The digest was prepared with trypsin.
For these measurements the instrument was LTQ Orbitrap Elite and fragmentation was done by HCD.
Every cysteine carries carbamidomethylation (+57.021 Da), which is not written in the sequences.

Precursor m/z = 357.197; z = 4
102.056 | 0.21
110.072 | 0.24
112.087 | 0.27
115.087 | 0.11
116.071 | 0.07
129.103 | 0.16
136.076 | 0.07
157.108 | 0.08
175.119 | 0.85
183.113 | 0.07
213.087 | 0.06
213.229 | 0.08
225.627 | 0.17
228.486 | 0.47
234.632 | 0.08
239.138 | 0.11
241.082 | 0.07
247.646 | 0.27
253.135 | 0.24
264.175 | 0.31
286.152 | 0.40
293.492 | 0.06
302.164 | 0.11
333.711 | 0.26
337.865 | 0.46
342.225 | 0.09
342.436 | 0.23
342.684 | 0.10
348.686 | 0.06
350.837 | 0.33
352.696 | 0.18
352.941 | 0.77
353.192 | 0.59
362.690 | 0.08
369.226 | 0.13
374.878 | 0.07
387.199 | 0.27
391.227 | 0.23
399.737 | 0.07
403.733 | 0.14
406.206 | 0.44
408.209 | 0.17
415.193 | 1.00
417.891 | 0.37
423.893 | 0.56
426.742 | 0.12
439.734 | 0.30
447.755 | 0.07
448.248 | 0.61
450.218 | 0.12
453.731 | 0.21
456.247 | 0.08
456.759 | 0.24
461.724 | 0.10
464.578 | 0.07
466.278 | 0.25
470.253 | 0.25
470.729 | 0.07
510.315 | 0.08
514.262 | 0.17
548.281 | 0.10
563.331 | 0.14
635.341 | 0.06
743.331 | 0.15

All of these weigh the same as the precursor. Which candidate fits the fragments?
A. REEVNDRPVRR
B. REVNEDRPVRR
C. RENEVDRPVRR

Candidate A, REEVNDRPVRR. The counts of b and y ions that match are 16 for A, 12 for B and 12 for C.

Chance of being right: 99%
Assigned peaks:
102.056: Imm-E
112.087: Imm-R-NH3
157.108: y1-H2O
175.119: y1
228.486: y5 3+
264.175: y4 2+
286.152: b2
333.711: y5-NH3 2+
337.865: y8 3+
342.225: y5 2+
352.696: p-H2O 4+
352.941: p-NH3 4+
353.192: p-NH3 4+ isotope
387.199: a3
391.227: y6-NH3 2+
399.737: y6 2+
415.193: b3
417.891: b10 3+
423.893: y10 3+
447.755: y7-H2O 2+
448.248: y7-NH3 2+
450.218: b7 2+
456.759: y7 2+
510.315: y4-NH3
514.262: b4
548.281: b9 2+
635.341: y10 2+
743.331: b6